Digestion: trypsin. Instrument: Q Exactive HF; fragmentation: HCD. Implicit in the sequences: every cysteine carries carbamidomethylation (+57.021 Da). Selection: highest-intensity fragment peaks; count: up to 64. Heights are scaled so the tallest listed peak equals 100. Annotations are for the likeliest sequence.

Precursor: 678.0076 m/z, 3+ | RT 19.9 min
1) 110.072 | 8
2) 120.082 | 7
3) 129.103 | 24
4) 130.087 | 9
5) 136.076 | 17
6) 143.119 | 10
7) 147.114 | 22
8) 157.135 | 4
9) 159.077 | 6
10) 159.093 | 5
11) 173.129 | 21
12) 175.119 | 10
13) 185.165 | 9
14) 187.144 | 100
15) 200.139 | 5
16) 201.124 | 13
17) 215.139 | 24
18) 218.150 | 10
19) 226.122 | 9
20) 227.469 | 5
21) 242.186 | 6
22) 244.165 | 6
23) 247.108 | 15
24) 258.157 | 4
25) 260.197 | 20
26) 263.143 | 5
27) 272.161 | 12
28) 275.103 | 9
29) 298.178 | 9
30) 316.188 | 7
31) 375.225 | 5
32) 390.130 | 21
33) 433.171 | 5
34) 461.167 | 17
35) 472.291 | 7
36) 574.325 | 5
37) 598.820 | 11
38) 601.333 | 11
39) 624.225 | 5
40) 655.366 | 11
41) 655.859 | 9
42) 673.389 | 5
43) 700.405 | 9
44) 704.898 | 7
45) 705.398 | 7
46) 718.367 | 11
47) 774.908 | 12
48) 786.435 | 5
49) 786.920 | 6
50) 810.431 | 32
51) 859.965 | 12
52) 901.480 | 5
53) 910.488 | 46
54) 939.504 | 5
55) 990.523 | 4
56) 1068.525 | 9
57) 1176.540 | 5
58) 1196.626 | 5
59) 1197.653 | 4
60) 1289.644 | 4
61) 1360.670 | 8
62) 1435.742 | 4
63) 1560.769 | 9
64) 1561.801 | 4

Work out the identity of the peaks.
{"y1+ +K": 147.11, "y2+ +A": 218.15, "y5+ +NEL": 574.33, "y6+ +V": 673.39, "y7+ +H": 810.43, "y8+ +E": 939.50, "y9+ +E": 1068.53, "y10+ +K": 1196.63, "y10++": 598.82, "y11++ +I": 655.37, "y12++ +V": 704.90, "y13++ +Y": 786.44, "b2+ +(pyro)-QY": 275.10, "b3+ +D": 390.13, "b4+ +A": 461.17, "b5+ +Y": 624.23, "y1-H2O+": 129.10, "y1-NH3+": 130.09, "y2-H2O+": 200.14, "y2-NH3+": 201.12, "a2+": 247.11, "a4+": 433.17, "immonium H": 110.07, "immonium Y": 136.08, "y12++ M+1": 705.40}

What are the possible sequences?
(pyro)-QYDAYVIKEEHVNELAK [high, 99%]

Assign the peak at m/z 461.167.
That peak, m/z 461.167, is b4+: the first 4 residues (QYDA), charge 1+.

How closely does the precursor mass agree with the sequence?
m/z (calc) = 678.0056; error = +3.0 ppm.